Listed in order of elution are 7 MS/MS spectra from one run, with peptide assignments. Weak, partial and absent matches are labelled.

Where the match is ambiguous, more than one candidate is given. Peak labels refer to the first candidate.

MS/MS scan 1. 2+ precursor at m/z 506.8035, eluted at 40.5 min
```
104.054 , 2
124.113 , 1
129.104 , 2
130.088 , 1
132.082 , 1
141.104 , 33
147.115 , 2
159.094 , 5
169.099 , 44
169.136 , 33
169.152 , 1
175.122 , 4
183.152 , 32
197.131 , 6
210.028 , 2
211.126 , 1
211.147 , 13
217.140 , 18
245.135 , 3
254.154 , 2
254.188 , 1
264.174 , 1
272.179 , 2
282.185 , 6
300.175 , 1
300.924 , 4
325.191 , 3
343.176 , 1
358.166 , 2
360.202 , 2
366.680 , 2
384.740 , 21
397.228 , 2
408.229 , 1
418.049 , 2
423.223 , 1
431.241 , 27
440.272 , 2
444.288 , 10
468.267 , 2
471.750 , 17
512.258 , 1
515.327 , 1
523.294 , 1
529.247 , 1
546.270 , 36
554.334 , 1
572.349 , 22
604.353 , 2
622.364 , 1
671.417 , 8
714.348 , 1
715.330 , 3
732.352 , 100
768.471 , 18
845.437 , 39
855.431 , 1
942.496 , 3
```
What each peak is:
104.054 → M immonium
129.104 → y1-H2O
130.088 → y1-NH3
147.115 → y1
217.140 → a2
245.135 → b2
384.740 → y8^2+
444.288 → y4
515.327 → y5
554.334 → y6-H2O
572.349 → y6
671.417 → y7
768.471 → y8
Plausible peptides:
1. IMPVGAPTVK, 0.99

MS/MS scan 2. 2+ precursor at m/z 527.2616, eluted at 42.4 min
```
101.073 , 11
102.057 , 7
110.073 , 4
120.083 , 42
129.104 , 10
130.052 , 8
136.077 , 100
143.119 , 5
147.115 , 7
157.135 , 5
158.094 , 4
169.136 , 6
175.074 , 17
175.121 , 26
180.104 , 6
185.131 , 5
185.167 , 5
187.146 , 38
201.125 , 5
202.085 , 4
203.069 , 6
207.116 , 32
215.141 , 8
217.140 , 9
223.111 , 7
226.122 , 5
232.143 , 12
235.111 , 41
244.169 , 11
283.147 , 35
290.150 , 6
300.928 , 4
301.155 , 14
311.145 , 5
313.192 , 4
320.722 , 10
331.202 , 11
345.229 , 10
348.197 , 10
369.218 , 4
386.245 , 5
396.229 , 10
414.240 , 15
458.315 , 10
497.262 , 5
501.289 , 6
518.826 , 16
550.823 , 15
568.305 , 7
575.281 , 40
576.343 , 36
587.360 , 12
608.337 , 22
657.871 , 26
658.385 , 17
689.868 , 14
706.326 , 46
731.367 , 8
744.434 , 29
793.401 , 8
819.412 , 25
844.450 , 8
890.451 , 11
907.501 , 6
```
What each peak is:
102.057 → E immonium
136.077 → Y immonium
158.094 → y1-NH3
175.121 → y1
207.116 → a2
235.111 → b2
290.150 → y2
348.197 → b3
575.281 → y5
706.326 → y6
819.412 → y7
890.451 → y8
Plausible peptides:
1. YAIMGVEDR, 0.99

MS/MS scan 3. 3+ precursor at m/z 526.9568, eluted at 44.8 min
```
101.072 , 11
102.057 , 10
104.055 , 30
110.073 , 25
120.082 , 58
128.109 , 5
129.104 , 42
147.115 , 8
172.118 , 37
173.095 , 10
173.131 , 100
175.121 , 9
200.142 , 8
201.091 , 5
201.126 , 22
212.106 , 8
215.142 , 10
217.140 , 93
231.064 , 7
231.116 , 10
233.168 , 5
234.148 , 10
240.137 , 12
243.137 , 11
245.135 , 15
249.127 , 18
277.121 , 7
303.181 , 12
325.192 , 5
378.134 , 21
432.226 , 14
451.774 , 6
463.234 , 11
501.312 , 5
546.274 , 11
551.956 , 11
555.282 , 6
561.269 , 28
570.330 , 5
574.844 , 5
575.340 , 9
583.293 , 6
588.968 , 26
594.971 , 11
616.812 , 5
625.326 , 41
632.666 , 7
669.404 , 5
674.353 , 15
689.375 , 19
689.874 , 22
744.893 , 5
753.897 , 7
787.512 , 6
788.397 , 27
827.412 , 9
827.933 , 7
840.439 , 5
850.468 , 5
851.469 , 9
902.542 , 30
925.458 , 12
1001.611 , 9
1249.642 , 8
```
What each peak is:
120.082 → F immonium
129.104 → y1-H2O
147.115 → y1
173.131 → a2
201.126 → b2
234.148 → y2
378.134 → DDF internal
451.774 → y9^2+
501.312 → y10^2+
574.844 → y11^2+
689.874 → y13^2+
787.512 → y8
902.542 → y9
1001.611 → y10
Plausible peptides:
1. TVDDFVN(deam)GKLGVVSK, 0.99

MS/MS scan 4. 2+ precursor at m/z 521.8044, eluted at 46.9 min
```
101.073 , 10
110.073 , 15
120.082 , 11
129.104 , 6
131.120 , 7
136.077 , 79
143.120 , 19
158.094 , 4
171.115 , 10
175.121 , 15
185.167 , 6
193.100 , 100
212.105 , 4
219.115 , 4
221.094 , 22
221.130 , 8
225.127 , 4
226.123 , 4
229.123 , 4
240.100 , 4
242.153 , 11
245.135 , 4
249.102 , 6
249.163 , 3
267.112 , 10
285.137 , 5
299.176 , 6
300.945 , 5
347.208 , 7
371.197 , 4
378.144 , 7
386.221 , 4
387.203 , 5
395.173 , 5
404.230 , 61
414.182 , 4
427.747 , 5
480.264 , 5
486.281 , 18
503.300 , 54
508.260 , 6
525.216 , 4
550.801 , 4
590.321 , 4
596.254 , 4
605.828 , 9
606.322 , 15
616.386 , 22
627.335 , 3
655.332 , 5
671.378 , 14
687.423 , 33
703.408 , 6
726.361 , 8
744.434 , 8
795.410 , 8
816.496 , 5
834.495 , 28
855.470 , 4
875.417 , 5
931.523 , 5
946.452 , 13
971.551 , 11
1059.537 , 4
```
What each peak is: nothing assigned
Plausible peptides: none found

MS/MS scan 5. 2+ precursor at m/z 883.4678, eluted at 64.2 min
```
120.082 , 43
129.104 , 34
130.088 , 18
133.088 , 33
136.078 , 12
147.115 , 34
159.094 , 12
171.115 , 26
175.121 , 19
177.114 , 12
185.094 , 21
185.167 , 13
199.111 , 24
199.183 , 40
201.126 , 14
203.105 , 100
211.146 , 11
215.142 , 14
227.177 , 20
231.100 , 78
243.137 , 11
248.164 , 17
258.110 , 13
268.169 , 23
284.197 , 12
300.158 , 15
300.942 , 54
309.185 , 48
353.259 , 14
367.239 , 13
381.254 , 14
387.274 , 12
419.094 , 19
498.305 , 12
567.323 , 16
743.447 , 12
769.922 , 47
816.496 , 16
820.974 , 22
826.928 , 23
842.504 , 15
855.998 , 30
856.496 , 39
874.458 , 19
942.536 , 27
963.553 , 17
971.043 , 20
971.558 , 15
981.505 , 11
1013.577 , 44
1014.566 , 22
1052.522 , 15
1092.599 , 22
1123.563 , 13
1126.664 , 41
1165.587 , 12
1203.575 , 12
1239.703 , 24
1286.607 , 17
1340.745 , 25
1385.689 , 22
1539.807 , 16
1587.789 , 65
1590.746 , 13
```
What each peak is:
129.104 → y1-H2O
130.088 → y1-NH3
147.115 → y1
211.146 → b2
268.169 → b3
353.259 → a4
381.254 → b4
826.928 → y15^2+
874.458 → p-H2O^2+
1286.607 → y11
1385.689 → y12
Plausible peptides:
1. LPGIVMAENIHDISEK, 0.60

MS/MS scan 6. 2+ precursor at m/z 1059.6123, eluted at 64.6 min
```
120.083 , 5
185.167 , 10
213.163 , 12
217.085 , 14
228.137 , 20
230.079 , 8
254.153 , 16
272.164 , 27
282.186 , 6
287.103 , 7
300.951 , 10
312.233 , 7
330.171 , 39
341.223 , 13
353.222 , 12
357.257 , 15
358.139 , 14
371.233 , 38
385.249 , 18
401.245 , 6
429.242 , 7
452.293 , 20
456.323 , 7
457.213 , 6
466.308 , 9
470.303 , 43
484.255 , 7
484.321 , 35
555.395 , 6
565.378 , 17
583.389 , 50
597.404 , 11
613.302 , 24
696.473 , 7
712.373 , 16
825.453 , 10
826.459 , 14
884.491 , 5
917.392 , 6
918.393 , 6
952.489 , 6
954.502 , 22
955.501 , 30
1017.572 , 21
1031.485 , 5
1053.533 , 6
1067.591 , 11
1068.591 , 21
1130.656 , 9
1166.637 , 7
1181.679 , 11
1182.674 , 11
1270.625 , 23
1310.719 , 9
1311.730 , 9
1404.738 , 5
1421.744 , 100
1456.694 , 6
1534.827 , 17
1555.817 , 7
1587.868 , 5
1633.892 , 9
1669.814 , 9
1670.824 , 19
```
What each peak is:
120.083 → F immonium
254.153 → b3-H2O
272.164 → b3
312.233 → IVV internal
357.257 → a4
371.233 → SAIV internal
385.249 → b4
456.323 → a5
466.308 → b5-H2O
484.321 → b5
555.395 → a6
565.378 → b6-H2O
583.389 → b6
696.473 → b7
952.489 → y8
1053.533 → y9
1421.744 → y13
1534.827 → y14
1633.892 → y15
Plausible peptides:
1. ISAIVVIPSALTSQLSDFQK isolated at M+1, 0.90

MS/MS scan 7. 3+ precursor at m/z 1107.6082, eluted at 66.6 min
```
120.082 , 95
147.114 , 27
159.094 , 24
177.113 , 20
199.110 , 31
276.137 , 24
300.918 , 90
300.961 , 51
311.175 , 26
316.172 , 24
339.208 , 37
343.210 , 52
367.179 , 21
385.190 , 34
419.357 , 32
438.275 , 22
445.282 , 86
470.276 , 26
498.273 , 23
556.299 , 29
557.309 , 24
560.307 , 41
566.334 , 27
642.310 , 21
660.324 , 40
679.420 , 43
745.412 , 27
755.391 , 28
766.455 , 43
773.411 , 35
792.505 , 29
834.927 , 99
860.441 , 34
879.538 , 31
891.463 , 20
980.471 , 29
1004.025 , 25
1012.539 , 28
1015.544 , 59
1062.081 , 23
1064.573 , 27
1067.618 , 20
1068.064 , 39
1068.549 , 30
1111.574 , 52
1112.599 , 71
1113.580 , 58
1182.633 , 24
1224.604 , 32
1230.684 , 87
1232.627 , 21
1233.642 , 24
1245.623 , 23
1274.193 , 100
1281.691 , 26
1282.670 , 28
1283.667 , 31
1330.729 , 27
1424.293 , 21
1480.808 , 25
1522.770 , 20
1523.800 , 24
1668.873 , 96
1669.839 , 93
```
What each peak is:
120.082 → F immonium
147.114 → y1
159.094 → W immonium
276.137 → b3
311.175 → PVN internal
316.172 → y6^2+
339.208 → PLQ internal
367.179 → PTW-H2O internal
385.190 → PTW internal
438.275 → PLQV internal
445.282 → y4
498.273 → PTWL internal
560.307 → y5
566.334 → PLQVQ internal
642.310 → b6-H2O
660.324 → b6
679.420 → PLQVQI internal
745.412 → a7
755.391 → b7-H2O
773.411 → b7
834.927 → y16^2+
860.441 → b8
891.463 → y17^2+
980.471 → y9
1064.573 → y29^3+
1230.684 → y23^2+
1274.193 → y24^2+
1330.729 → y25^2+
1668.873 → y16
Plausible peptides:
1. GAFPTWLSPLQVQIIPVNLGAHGEYADGIQK isolated at M+1, 0.90

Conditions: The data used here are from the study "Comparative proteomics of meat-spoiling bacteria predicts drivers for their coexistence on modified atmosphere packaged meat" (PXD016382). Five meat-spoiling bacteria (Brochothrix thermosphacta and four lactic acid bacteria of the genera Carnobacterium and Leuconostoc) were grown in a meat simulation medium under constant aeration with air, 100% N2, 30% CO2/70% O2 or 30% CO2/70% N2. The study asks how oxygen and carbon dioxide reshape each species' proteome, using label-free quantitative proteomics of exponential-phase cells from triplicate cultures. Experimental condition: material: bacterial cells; medium: meat simulation medium; time: exponential growth phase. Digestion of the proteins employed trypsin. The peptide ions were fragmented by HCD; the mass spectrometer was Q Exactive HF-X.